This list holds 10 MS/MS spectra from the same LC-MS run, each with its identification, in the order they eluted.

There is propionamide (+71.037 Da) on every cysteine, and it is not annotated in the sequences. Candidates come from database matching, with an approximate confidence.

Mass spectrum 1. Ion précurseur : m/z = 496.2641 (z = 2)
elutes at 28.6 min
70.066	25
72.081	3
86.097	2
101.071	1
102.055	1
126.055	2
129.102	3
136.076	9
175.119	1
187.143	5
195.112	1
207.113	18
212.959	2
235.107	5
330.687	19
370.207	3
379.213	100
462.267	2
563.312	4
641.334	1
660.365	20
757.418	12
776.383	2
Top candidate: AYPPTSLSR, 99%
Molecular formula: C44H70N12O14 | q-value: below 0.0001
Fragment ions:
imm. P: 70.066
imm. L/I: 86.097
imm. Y: 136.076
y1+: 175.119
int(PP): 195.112
a2+: 207.113
b2+: 235.107
y6++: 330.687
y7-H2O++: 370.207
y7++: 379.213
y4+: 462.267
y5+: 563.312
y6+: 660.365
y7+: 757.418

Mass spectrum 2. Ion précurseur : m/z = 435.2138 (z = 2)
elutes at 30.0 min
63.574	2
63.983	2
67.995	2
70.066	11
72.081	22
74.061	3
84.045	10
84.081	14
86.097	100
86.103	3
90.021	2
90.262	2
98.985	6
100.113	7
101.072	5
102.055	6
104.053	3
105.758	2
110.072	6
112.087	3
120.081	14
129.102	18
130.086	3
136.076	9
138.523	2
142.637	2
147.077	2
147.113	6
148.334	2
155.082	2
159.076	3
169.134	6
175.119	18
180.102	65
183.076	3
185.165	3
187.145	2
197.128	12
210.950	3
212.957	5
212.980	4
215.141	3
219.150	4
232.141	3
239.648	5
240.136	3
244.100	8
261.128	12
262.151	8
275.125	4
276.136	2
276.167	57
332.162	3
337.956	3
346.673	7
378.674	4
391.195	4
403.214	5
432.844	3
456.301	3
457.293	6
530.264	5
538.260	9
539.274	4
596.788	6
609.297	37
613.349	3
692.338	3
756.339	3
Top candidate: LM(ox)AFDTR, 99%
Molecular formula: C37H60N10O12S | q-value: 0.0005
Fragment ions:
imm. T: 74.061
imm. L/I: 86.097
imm. M: 104.053
imm. R-NH3: 112.087
imm. F: 120.081
y1+: 175.119
b2-CH4SO+: 197.128
b2+: 261.128
y2+: 276.167
b3+: 332.162
y6-CH4SO++: 346.673
y6++: 378.674
y3+: 391.195
prec-CH4SO++: 403.214
b5-CH4SO+: 530.264
y4+: 538.260
y5+: 609.297
y6-CH4SO+: 692.338
y6+: 756.339

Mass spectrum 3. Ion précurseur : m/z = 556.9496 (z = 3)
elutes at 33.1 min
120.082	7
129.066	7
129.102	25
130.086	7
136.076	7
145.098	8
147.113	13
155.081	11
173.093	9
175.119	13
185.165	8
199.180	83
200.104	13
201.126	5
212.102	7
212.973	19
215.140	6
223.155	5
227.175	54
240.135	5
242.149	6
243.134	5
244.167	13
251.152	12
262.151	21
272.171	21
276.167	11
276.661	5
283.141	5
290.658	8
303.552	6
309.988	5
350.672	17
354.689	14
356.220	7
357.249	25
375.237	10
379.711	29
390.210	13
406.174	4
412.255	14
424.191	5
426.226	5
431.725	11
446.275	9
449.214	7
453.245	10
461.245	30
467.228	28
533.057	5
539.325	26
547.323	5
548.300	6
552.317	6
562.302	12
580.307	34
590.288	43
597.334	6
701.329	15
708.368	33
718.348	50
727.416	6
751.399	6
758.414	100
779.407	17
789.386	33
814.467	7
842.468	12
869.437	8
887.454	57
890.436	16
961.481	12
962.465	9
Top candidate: HLDTLQATAQEAQSR, 99%
Molecular formula: C68H113N23O26 | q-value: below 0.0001
Fragment ions:
y1+: 175.119
a2+: 223.155
b2+: 251.152
y2+: 262.151
b5++: 290.658
y6-H2O++: 350.672
b6++: 354.689
y3+: 390.210
b8-H2O++: 431.725
b4-H2O+: 449.214
y4+: 461.245
b4+: 467.228
a5+: 552.317
b5-H2O+: 562.302
b5+: 580.307
y5+: 590.288
y6-NH3+: 701.329
b6+: 708.368
y6+: 718.348
b7+: 779.407
y7+: 789.386
y8+: 890.436
y9+: 961.481
Likely interfering peptide: LIEPNTAVTR/2 at m/z 557.32, with b2+ 227.175, y2+ 276.167, b3+ 356.220, y3+ 375.237, y4+ 446.275, y5+ 547.323, y7+ 758.414, y8+ 887.454

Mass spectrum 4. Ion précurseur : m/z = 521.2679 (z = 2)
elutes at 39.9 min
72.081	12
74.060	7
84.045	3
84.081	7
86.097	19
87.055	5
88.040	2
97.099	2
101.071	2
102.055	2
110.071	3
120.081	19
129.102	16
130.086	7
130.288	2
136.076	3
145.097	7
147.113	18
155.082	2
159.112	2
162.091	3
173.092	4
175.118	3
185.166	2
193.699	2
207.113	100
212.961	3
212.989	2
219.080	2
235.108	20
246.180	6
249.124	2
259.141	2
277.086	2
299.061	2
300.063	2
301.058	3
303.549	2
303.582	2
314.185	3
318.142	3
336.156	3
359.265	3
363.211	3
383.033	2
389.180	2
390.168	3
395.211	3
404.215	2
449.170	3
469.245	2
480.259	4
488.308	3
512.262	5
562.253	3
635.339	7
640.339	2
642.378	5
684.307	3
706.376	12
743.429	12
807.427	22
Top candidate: SFTAM(ox)ELVK, 99%
Molecular formula: C46H76N10O15S | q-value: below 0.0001
Fragment ions:
imm. V: 72.081
imm. T: 74.060
imm. E-H2O: 84.045
imm. K-NH3: 84.081
imm. L/I: 86.097
imm. E: 102.055
imm. F: 120.081
y1-H2O+: 129.102
y1-NH3+: 130.086
int(TA-CO): 145.097
y1+: 147.113
int(TA-H2O): 155.082
int(TA): 173.092
a2+: 207.113
int(AM(ox)): 219.080
b2+: 235.108
y2+: 246.180
int(FT): 249.124
int(M(ox)E): 277.086
b3-H2O+: 318.142
b3+: 336.156
y3+: 359.265
b4-H2O+: 389.180
int(M(ox)EL): 390.168
y7-H2O++: 395.211
y7++: 404.215
int(TAM(ox)E): 449.170
y8-NH3++: 469.245
y4+: 488.308
prec-H2O++: 512.262
y5+: 635.339
y6-CH4SO+: 642.378
y6+: 706.376
y7-CH4SO+: 743.429
y7+: 807.427

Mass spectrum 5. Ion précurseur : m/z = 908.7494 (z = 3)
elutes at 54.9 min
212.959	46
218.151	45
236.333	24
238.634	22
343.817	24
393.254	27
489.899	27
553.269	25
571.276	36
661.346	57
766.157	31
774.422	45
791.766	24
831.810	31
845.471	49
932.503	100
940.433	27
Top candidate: QLAEEPM(ox)DTDQGSNM(ox)LSAIQSEVAK, 90%
Molecular formula: C110H182N30O46S2 | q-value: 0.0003
Fragment ions:
y2+: 218.151
b5-H2O+: 553.269
b5+: 571.276
y6+: 661.346
y7+: 774.422
y8+: 845.471
y9+: 932.503

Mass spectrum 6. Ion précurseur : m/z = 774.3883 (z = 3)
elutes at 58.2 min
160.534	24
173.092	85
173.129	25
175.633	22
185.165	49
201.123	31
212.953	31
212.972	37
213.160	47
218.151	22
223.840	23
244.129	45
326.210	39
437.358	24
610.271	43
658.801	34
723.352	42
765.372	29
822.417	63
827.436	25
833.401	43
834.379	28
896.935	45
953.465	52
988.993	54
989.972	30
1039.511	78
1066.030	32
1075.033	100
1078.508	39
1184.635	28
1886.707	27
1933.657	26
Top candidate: TAATALQEEREDAIVLCSMAK, 90%
Molecular formula: C96H165N27O35S2 | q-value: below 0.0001
Fragment ions:
b2+: 173.092
int(IV-CO): 185.165
y2-NH3+: 201.123
int(IV): 213.160
y2+: 218.151
b3+: 244.129
y5+: 610.271
y6+: 723.352
y7+: 822.417
y15++: 896.935
y16++: 953.465
y17++: 988.993
y18++: 1039.511
y19-H2O++: 1066.030
y19++: 1075.033

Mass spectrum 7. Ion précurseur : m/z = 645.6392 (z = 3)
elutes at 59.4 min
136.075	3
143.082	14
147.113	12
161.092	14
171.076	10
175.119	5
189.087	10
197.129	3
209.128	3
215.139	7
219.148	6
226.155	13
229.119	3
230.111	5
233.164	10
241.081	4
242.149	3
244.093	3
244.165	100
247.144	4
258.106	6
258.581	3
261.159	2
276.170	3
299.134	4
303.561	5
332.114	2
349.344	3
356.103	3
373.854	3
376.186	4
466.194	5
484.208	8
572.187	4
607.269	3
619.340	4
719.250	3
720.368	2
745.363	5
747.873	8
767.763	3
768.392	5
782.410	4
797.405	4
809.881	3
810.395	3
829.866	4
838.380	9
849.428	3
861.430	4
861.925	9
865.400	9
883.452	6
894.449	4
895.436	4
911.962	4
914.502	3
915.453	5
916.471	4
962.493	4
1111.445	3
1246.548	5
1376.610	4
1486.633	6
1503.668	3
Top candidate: STQESEDFKTYFLDPK, 99%
Molecular formula: C87H127N19O31 | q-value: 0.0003
Fragment ions:
imm. Y: 136.075
y1+: 147.113
a2+: 161.092
b2-H2O+: 171.076
b2+: 189.087
y2-H2O+: 226.155
int(LD): 229.119
int(TQ): 230.111
int(FL-CO): 233.164
y2+: 244.165
int(QE): 258.106
int(FL): 261.159
int(FK): 276.170
b3-H2O+: 299.134
int(FLD): 376.186
y5+: 619.340
y12++: 745.363
y6+: 782.410
y13++: 809.881
y14-NH3++: 865.400
y7+: 883.452

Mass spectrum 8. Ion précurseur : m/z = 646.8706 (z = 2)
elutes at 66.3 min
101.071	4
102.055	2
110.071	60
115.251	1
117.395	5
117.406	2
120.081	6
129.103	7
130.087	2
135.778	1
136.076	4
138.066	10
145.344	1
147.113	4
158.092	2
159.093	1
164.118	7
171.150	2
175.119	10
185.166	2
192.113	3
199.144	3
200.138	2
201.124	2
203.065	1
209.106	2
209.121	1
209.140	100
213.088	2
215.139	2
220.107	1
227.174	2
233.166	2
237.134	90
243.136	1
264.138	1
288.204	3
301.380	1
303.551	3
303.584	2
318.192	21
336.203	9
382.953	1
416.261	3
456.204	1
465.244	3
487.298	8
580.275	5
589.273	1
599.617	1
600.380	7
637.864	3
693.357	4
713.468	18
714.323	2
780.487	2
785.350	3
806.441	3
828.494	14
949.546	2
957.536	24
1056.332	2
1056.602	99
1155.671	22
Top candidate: HVVEDLIAQIR, 99%
Molecular formula: C57H97N17O17 | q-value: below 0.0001
Fragment ions:
imm. Q: 101.071
imm. E: 102.055
imm. H: 110.071
y1-NH3+: 158.092
int(VV-CO): 171.150
y1+: 175.119
int(VV): 199.144
a2+: 209.140
int(LI): 227.174
b2+: 237.134
y2+: 288.204
b3-H2O+: 318.192
b3+: 336.203
y3+: 416.261
b4+: 465.244
y4+: 487.298
b5+: 580.275
y5+: 600.380
prec-H2O++: 637.864
b6+: 693.357
y6+: 713.468
b7+: 806.441
y7+: 828.494
y8+: 957.536
y9+: 1056.602
y10+: 1155.671

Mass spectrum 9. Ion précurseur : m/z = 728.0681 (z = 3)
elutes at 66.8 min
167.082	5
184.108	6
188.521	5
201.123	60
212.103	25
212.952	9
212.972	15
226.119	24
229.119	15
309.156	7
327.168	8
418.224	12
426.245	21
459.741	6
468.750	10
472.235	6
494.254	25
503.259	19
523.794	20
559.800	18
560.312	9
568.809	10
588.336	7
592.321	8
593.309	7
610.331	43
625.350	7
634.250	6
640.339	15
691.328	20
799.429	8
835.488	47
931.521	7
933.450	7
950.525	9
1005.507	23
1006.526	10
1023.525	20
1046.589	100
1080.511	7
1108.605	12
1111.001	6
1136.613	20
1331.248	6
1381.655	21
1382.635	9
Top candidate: RTPAPSPQTSLPNPITYLTK, 90%
Molecular formula: C98H160N26O30 | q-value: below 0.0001
Fragment ions:
int(PN-CO): 184.108
int(SL): 201.123
int(PN): 212.103
int(PQ): 226.119
int(PNP): 309.156
int(PQT): 327.168
b8++: 418.224
b4+: 426.245
b9-H2O++: 459.741
b9++: 468.750
b10-H2O++: 503.259
y9++: 523.794
b11-H2O++: 559.800
b11++: 568.809
int(PITYL): 588.336
b6-H2O+: 592.321
b6-NH3+: 593.309
b6+: 610.331
y5+: 625.350
y7+: 835.488
y8-H2O+: 931.521
b10-H2O+: 1005.507
b10+: 1023.525
y9+: 1046.589
a11+: 1108.605
b11+: 1136.613

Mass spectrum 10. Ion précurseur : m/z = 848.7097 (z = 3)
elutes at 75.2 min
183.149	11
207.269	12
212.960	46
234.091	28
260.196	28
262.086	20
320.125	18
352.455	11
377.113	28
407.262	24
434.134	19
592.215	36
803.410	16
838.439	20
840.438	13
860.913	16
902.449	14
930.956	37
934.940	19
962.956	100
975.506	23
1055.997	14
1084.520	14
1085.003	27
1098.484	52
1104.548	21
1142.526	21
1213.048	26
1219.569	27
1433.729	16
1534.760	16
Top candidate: CSDGWGFDATTLDEHGNM(ox)LFLK, 99%
Molecular formula: C111H162N28O37S2 | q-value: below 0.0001
Fragment ions:
a2+: 234.091
y2+: 260.196
b2+: 262.086
int(GFD): 320.125
b3+: 377.113
y3+: 407.262
b4+: 434.134
y14++: 803.410
y7+: 838.439
y15++: 860.913
y17-CH4SO++: 930.956
y17++: 962.956
y8+: 975.506
y18++: 1055.997
y19++: 1084.520
y9+: 1104.548
y10+: 1219.569
y12+: 1433.729
y13+: 1534.760

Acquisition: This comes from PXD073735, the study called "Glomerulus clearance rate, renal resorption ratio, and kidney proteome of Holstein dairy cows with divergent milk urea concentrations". organism=Bos taurus. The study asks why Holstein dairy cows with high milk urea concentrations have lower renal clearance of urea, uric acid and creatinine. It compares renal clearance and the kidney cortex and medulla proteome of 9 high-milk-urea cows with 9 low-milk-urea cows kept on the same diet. The proteins were cleaved with trypsin. The experiment used Q Exactive HF as its mass spectrometer.